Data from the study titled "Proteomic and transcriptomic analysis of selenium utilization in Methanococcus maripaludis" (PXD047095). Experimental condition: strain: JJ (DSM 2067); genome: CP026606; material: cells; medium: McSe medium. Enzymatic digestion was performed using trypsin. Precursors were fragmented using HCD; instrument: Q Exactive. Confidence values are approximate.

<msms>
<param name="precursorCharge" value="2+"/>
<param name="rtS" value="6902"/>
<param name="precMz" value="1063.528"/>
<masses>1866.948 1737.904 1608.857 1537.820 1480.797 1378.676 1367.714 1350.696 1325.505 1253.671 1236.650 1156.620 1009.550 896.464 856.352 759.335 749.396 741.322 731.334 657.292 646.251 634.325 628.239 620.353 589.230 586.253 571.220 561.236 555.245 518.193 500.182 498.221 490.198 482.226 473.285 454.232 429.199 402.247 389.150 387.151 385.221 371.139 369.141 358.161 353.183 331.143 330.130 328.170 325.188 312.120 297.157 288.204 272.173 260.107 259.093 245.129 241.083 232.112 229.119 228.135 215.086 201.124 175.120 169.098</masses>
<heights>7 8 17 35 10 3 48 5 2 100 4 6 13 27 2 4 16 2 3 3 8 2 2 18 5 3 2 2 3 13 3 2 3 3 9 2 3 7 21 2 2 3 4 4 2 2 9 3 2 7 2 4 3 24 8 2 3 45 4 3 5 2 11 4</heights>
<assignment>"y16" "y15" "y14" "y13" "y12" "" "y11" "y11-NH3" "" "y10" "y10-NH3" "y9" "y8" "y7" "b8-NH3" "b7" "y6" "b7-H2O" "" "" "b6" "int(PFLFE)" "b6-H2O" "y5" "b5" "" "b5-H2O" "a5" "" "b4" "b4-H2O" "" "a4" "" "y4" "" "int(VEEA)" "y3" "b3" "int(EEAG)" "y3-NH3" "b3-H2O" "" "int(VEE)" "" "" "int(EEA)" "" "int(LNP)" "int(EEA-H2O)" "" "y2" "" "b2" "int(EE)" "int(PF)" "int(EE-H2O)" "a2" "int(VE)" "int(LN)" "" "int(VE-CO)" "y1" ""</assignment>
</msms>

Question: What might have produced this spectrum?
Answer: C[Carbamidomethyl]VEEAGLNPFLFEFANIR
Confidence: 99%

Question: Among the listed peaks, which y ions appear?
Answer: y1, y2, y3, y4, y5, y6, y7, y8, y9, y10, y11, y12, y13, y14, y15 and y16.

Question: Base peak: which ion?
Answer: Identity of m/z 1253.671: y10 - the last 10 residues (PFLFEFANIR), charge 1+.

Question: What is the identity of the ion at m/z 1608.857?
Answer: m/z 1608.857 is labelled y14, which refers to the last 14 residues (AGLNPFLFEFANIR), charge 1+.

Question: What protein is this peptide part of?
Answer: CoB--CoM heterodisulfide reductase iron-sulfur subunit A (HNP87_000913, A0A7J9PBD2), residues 83 to 100; the same sequence is also encoded elsewhere (other genes: 5).